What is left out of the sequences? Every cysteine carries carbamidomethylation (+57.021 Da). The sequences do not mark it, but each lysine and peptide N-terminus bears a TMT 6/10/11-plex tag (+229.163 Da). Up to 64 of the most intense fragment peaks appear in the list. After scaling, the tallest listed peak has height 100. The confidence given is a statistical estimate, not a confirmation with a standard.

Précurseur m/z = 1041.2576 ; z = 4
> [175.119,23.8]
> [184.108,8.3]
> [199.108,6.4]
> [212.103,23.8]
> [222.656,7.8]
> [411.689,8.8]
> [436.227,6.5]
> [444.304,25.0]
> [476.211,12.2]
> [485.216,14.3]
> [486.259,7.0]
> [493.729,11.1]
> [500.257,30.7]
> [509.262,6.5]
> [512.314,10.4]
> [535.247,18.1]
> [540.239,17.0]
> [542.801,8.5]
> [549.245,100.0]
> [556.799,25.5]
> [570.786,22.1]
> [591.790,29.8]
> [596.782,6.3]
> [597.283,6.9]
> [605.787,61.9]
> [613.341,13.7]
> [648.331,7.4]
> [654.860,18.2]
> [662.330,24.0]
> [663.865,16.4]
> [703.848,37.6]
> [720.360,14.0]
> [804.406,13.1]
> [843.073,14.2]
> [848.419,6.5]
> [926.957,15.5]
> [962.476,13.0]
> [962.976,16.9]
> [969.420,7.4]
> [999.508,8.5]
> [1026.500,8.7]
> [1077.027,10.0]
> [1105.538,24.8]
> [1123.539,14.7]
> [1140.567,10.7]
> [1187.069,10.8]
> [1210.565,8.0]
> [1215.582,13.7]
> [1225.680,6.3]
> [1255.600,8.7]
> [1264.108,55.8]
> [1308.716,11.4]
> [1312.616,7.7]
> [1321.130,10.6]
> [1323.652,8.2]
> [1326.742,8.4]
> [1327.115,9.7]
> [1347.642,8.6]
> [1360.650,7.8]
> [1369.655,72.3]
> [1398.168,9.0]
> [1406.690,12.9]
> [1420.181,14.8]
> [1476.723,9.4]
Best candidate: RGS[+79.9663]ETEQLLTPNPGYGTQAGTSPAPTTPPEEEDLRR (medium, 80%); alternatively RGSET[+79.9663]EQLLTPNPGYGTQAGTSPAPTTPPEEEDLRR (very low, 15%)
Matched peaks, taking the likeliest candidate: 175.119 y1 | 444.304 y3 | 222.656 y3²⁺ | 1140.567 y9 | 570.786 y9²⁺ | 720.360 y12²⁺ | 804.406 y14²⁺ | 926.957 y17²⁺ | 962.476 y18²⁺ | 1026.500 y19²⁺ | 1077.027 y20²⁺ | 1105.538 y21²⁺ | 1187.069 y22²⁺ | 1215.582 y23²⁺ | 1264.108 y24²⁺ | 843.073 y24³⁺ | 1321.130 y25²⁺ | 1369.655 y26²⁺ | 1420.181 y27²⁺ | 1476.723 y28²⁺ | 969.420 b6 | 485.216 b6²⁺ | 549.245 b7²⁺ | 1210.565 b8 | 605.787 b8²⁺ | 1323.652 b9 | 662.330 b9²⁺ | 1123.539 y9-NH3 | 1255.600 y24-NH3²⁺ | 1312.616 y25-NH3²⁺ | 1360.650 y26-H2O²⁺ | 512.314 b3-H3PO4 | 411.689 b5-H2O²⁺ | 436.227 b6-H3PO4²⁺ | 476.211 b6-H2O²⁺ | 999.508 b7-H3PO4 | 500.257 b7-H3PO4²⁺ | 540.239 b7-H2O²⁺ | 556.799 b8-H3PO4²⁺ | 596.782 b8-H2O²⁺ | 1225.680 b9-H3PO4 | 613.341 b9-H3PO4²⁺ | 1406.690 b10-H2O | 663.865 b10-H3PO4²⁺ | 703.848 b10-H2O²⁺ | 184.108 int(PN-CO) | 199.108 int(TP) | 212.103 int(PN) | 597.283 b8-H2O²⁺ 13C | 962.976 y18²⁺ 13C

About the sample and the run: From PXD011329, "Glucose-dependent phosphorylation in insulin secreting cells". Species: Rattus norvegicus. Experimental condition: strain: INS-1E; material: cell lysate; medium: Krebs-Ringer bicarbonate HEPES buffer; extract: TiO2 phosphopeptide-enriched; multiplexed conditions: high glucose 16.7 mM and low glucose 2.5 mM at 5, 30 and 60 min. Proteolysis was carried out with trypsin. Instrument for these spectra: LTQ Orbitrap Elite.